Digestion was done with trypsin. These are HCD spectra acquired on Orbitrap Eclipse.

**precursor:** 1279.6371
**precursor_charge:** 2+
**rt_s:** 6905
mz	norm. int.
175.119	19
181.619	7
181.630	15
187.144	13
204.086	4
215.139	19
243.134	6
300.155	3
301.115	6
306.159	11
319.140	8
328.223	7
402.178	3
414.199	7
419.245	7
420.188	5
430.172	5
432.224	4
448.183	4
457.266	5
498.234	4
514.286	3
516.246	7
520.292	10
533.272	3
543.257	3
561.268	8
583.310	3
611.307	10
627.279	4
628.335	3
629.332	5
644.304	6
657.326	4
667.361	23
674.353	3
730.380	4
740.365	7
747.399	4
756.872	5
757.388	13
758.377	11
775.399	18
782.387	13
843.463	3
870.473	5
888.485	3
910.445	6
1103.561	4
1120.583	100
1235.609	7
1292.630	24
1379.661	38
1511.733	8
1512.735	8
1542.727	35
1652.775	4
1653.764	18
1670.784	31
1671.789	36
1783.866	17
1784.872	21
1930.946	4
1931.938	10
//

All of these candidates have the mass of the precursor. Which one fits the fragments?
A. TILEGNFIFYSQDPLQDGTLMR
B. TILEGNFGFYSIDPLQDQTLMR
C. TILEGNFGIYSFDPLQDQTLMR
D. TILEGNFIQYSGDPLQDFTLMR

TILEGNFIQYSGDPLQDFTLMR, option D.

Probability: 99%
Fragment matches: 1120.583: y9 | 1379.661: y12 | 1671.789: y14 M+1 | 1542.727: y13 | 1670.784: y14 | 1292.630: y11 | 667.361: y5 | 1784.872: y15 M+1 | 215.139: b2 | 175.119: y1 | 1653.764: y14-NH3 | 775.399: b7 | 1783.866: y15 | 187.144: a2 | 782.387: y6 | 757.388: b7-H2O | 306.159: y2 | 758.377: b7-NH3 | 520.292: y4 | 611.307: b6-NH3 | 319.140: GNF internal | 328.223: b3 | 419.245: y3 | 1235.609: y10 | 414.199: LEGN internal | 910.445: y7 | 243.134: LE internal | 301.115: EGN internal | 457.266: b4 | 870.473: b8-H2O | 448.183: EGNF internal | 1103.561: y9-NH3 | 1652.775: y14-H2O | 1930.946: y16 | 747.399: a7 | 432.224: GNFI internal | 300.155: LEG internal | 628.335: b6 | 888.485: b8 | 514.286: b5